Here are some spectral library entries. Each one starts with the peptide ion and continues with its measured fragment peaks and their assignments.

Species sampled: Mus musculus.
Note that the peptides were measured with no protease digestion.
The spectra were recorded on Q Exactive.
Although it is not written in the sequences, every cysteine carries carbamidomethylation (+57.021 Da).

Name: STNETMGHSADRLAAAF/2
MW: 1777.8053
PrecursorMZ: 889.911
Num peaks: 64
110.072 3 immonium H
120.081 3 immonium F
129.102 5
136.076 2
143.081 2 int. AA
166.086 3 y1
171.076 2 b2-H2O
216.098 2 int. TN
226.082 2 int. NE-H2O
227.102 3
237.122 2 y2
244.094 5 int. NE
327.129 3 int. TNE-H2O
345.140 4 int. TNE
432.173 4 b4
498.182 2
515.209 3 b5-H2O
533.218 3 b5
619.368 3
648.382 9 y6
734.398 2
763.396 4
830.347 3 a8
834.446 8 y8
858.333 4 b8
874.425 3
921.477 21 y9
945.369 2 b9
950.474 2
1040.519 3 y10-H2O
1058.536 14 y10
1081.523 2
1111.536 2
1115.560 29 y11
1131.430 4 b11
1182.557 2
1246.602 15 y12
1270.521 3 b12-NH3
1283.577 3
1287.545 8 b12
1347.648 16 y13
1354.614 4
1372.618 6 a13
1382.601 2 b13-H2O
1400.620 9 b13
1425.648 4
1443.656 5 a14
1453.640 6 b14-H2O
1471.657 25 b14
1476.683 4 y14
1514.693 3 a15
1542.693 31 b15
1573.703 2 y15-NH3
1585.736 3 a16
1590.713 8 y15
1595.714 5 b16-H2O
1613.730 29 b16
1631.746 3
1742.781 4
1760.789 21
1778.804 100 precursor
1884.880 5
1885.858 2
1971.912 2
Conf.: 99%

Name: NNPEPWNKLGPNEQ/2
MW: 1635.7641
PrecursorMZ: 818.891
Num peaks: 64
101.072 11 immonium Q
102.056 4 immonium E
110.072 5
120.081 5
129.066 5 y1-H2O
129.102 21
136.076 6
147.076 10 y1
155.082 6 int. GP
169.097 5
182.081 7
184.072 13
187.108 5
199.108 16 int. PE-CO
201.124 6
203.102 5
212.066 13 b2-NH3
212.102 5 int. NP
213.087 6
216.098 4
226.119 5
227.102 29 int. PE
229.094 25 b2
229.154 6
231.097 7
244.129 11
258.108 7 y2-H2O
261.090 8
273.119 5
284.140 5 int. PW
309.119 10 b3-NH3
326.143 8 b3
341.146 6 int. NPE
398.170 8
421.134 7
438.160 10 b4-NH3
440.173 5
455.186 6 b4
487.214 11 y4
526.283 9
544.235 13 y5
583.288 5 y10-NH3++
621.350 5
639.362 9 int. PWNKL
657.324 7 y6
696.379 5 int. PWNKLG
753.372 5
785.417 6 y7
800.393 5
899.459 12 y8
972.421 6
1036.521 13
1085.526 8 y9
1091.528 12
1120.586 6
1165.566 5 y10-NH3
1179.554 16
1182.588 100 y10
1311.606 6
1408.689 30 y12
1591.780 25
1618.770 8
2166.019 7
2210.054 7
Conf.: 99%